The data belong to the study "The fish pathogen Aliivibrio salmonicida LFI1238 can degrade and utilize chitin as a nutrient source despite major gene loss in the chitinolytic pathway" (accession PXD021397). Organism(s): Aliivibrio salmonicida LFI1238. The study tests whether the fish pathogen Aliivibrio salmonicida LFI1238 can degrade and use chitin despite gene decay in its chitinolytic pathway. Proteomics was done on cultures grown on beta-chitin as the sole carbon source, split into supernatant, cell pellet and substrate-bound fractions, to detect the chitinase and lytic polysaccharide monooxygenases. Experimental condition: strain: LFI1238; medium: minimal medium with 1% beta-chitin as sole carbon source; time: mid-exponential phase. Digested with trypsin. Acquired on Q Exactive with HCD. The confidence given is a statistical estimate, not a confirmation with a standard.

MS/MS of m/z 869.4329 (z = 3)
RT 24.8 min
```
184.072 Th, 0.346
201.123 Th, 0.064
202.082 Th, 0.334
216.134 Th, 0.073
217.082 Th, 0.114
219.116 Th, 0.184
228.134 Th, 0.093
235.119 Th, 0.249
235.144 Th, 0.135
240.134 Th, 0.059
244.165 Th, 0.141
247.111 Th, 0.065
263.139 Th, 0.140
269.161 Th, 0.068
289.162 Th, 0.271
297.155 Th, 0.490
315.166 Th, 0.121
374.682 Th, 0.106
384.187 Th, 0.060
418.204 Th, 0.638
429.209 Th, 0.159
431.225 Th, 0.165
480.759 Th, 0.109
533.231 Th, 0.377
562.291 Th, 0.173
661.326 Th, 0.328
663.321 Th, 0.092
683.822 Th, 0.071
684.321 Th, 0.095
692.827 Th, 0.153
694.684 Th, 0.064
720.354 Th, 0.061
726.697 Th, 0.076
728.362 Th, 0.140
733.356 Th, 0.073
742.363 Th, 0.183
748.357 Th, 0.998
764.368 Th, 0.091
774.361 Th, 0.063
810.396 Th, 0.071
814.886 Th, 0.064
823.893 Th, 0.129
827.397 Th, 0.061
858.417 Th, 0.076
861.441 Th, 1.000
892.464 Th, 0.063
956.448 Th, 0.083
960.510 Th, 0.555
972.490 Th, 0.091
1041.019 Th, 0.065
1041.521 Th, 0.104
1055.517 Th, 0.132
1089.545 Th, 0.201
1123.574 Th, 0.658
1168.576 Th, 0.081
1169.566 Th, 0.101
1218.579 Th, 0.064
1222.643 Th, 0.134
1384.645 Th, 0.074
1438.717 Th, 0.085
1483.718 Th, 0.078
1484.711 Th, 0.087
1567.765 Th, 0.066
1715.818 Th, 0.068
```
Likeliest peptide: [Carbamidomethyl]-GSINPHTKFESEVYVLSKDEGGR
Confidence in the match: moderate, 75%
Precursor neutral mass: 2605.277 Da
Fragment annotation:
184.072	b2-H2O
201.123	internal SI
202.082	b2
216.134	internal SK
217.082	internal ES
228.134	internal IN
235.119	internal PH
235.144	internal VY-CO
263.139	internal VY
289.162	y3
297.155	b3-H2O
315.166	b3
374.682	y7 2+
418.204	y4
429.209	b4
431.225	y8 2+
480.759	y9 2+
533.231	y5
562.291	y10 2+
661.326	y6
663.321	b6
683.822	b12-H2O 2+
684.321	b12-NH3 2+
692.827	b12 2+
733.356	b13-H2O 2+
742.363	b13 2+
748.357	y7
764.368	b7
814.886	b14-H2O 2+
823.893	b14 2+
861.441	y8
892.464	b8
960.510	y9
972.490	y17 2+
1041.019	y18 2+
1041.521	y18 2+ 13C
1089.545	y19 2+
1123.574	y10
1168.576	b10
1222.643	y11
1384.645	b12
1438.717	y13
1483.718	b13
1484.711	b13 13C
1567.765	y14